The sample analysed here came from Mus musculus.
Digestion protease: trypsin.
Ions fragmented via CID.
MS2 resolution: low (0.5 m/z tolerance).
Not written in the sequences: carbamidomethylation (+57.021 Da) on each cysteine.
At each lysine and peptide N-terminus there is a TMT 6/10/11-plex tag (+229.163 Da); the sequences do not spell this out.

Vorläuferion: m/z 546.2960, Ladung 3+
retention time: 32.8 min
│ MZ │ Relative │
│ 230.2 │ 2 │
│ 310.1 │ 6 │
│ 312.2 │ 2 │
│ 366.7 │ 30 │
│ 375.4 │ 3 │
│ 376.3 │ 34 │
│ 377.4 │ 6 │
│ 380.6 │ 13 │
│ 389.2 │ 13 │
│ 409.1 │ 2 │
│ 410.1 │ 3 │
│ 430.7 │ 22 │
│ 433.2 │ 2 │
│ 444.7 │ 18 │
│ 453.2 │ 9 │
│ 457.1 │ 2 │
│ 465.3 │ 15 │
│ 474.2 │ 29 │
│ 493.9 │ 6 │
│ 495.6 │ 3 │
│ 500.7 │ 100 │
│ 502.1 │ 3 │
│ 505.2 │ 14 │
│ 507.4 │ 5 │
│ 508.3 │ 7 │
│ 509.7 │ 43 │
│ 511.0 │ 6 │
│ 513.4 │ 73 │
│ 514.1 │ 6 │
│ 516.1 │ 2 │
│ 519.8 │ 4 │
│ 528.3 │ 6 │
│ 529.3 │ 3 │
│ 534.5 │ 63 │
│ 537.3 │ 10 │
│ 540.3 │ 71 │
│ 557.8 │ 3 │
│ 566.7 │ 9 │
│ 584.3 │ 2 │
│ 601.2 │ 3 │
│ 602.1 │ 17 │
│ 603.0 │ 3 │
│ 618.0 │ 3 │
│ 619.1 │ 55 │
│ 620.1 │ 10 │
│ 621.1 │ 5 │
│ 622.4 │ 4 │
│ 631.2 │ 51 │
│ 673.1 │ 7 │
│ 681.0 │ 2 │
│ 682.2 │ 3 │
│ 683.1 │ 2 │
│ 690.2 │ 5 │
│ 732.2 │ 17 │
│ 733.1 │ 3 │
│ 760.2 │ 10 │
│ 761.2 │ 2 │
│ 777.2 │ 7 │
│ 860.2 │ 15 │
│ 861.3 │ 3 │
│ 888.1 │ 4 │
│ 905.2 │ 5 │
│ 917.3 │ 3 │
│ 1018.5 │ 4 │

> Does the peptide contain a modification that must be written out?
Negative.

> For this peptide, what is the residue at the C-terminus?
Residue: lysine (K).

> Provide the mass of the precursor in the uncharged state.
The m/z less the proton mass (1.00728), all multiplied by 3, is 1635.866 Da.

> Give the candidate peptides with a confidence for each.
SGNMIQSANEK
How sure: confident

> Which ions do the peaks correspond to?
b5++ 366.7, y1+ 376.3, y1+ M+1 377.4, y5-NH3++ or y5-H2O++ 380.6, y5++ 389.2, b6++ 430.7, y6-NH3++ or y6-H2O++ 444.7, y6++ 453.2, b7-H2O++ 465.3, b7++ 474.2, b8-H2O++ or y7-H2O++ 500.7, y2+ 505.2, y7++ or b8++ 509.7, precursor-H2O+++ 540.3, b4-NH3+ or y3-NH3+ 602.1, y3+ or b4+ 619.1, b10++ 631.2, y4+ 690.2, b5+ 732.2, b5+ M+1 733.1, y5-NH3+ 760.2, y5-NH3+ M+1 761.2, y5+ 777.2, b6+ 860.2, b6+ M+1 861.3, y6+ 905.2

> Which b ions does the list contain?
b5, b6, b7 and b10.

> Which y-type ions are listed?
y1, y2, y4, y5 and y6.